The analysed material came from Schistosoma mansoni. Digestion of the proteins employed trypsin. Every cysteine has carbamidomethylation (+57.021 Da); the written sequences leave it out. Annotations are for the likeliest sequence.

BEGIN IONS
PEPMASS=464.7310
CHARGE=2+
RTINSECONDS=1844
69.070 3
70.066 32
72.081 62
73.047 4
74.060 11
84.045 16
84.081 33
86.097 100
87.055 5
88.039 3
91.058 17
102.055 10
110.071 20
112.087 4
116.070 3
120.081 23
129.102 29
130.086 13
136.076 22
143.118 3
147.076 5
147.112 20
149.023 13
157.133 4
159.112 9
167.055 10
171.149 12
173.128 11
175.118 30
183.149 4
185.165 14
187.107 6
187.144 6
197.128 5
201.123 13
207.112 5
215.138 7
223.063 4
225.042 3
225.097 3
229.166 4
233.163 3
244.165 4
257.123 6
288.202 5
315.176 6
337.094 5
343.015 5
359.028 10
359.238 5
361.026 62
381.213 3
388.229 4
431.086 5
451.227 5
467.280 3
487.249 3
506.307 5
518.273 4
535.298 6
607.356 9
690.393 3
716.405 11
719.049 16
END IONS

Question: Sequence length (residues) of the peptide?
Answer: The peptide has 8 residues.

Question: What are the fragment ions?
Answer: 175.118 y1 +R | 359.238 y3 +LA | 506.307 y4 +F | 607.356 y5 +T | 690.393 y6-CH4SO | 147.076 a2 | 74.060 immonium T | 86.097 immonium L/I | 112.087 immonium R-NH3 | 120.081 immonium F

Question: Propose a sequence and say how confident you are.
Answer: SSM(+15.99)TFLAR, 0.99

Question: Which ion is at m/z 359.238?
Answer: m/z 359.238, ion y3, the last 3 residues (LAR), charge 1+.